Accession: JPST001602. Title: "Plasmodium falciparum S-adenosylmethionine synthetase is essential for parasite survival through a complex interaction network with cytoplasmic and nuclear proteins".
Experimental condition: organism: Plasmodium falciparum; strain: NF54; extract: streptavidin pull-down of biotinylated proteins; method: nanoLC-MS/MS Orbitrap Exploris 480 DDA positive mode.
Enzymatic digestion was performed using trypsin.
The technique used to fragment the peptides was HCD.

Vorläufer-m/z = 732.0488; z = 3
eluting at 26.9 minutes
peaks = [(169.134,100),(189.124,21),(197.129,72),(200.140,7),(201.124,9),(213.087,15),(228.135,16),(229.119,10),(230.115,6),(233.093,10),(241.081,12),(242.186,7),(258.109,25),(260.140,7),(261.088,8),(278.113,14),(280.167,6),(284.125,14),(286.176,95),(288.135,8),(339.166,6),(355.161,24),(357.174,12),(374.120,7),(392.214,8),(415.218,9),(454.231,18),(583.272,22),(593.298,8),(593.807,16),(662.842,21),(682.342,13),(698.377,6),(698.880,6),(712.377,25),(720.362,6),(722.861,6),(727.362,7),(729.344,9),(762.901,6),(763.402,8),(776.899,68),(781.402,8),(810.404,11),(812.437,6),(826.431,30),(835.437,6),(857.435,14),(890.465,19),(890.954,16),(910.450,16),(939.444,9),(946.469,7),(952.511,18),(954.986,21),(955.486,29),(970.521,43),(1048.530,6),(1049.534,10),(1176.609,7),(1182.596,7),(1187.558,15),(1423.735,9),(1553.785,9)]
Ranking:
- LKDEENKIPDAAVEVQEPVA (confidence 0.99)
Modified residues: none | Precursor mass error: +3.7 ppm | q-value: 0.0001
Fragment annotation: 169.134 int(PV-CO), 189.124 y2, 197.129 int(PV), 200.140 int(VQ-CO), 201.124 int(VE-CO), 213.087 int(PD), 228.135 int(VQ), 229.119 int(VE), 230.115 int(QE-CO), 242.186 b2, 258.109 int(QE), 284.125 int(PDA), 286.176 y3, 355.161 int(QEP), 374.120 int(DEE), 415.218 y4, 454.231 int(VQEP), 583.272 int(PDAAVE), 662.842 b12++, 712.377 b13++, 729.344 b6, 776.899 b14++, 826.431 b15++, 857.435 b7, 890.465 b16++, 910.450 y17-H2O++, 946.469 b17-NH3++, 952.511 b8-H2O, 954.986 b17++, 955.486 b17++ iso1, 970.521 b8, 1182.596 b10, 1423.735 b13